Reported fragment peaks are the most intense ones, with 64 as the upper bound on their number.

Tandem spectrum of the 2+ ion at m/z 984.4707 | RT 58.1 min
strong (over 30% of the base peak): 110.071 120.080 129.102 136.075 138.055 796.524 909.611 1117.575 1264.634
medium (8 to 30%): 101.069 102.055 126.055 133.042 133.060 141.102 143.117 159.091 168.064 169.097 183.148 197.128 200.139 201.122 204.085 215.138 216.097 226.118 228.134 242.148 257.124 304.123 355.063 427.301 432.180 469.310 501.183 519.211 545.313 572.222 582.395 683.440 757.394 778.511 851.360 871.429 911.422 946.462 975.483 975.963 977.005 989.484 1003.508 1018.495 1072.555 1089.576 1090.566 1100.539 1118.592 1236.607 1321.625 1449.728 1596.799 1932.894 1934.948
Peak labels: 133.060 (y(1) +N) | 304.123 (y(3) +GN) | 432.180 (y(5) +GA) | 519.211 (y(6) +S) | 851.360 (y(9) +FGQ) | 242.148 (b(2) +QI) | 545.313 (b(4) +FR) | 757.394 (b(6) +PD) | 871.429 (b(7) +N) | 1018.495 (b(8) +F) | 1117.575 (b(9) +V) | 1264.634 (b(10) +F) | 1449.728 (b(12) +GQ) | 911.422 (y(17)-H2O^2) | 1100.539 (b(9)-NH3) | 101.069 (a(1)) | 1089.576 (a(9)) | 975.963 (parent-NH3^2) | 216.097 (internal SGA) | 120.080 (immonium F)
Interpretation: QIFRPDNFVFGQSGAGNN
P(correct): 0.98
Close rivals: none
Modified residues: none
Theoretical neutral mass: 1966.9286 Da
Mass error: -0.9 ppm
Cleavages seen: 11 of 17
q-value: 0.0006
Measured neutral mass: 1966.927 Da
Residues whose order the peaks leave open: Q1-I2, F3-R4, P5-D6, G11-Q12, G14-A15, G16-N17

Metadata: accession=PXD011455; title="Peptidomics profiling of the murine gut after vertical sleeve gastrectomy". Material from Mus musculus was analysed. Experimental condition: extract: 80% acetonitrile supernatant, HLB solid phase extraction, reduced and alkylated peptides. The spectra come from peptides that were not subjected to protease digestion. Which instrument? Q Exactive.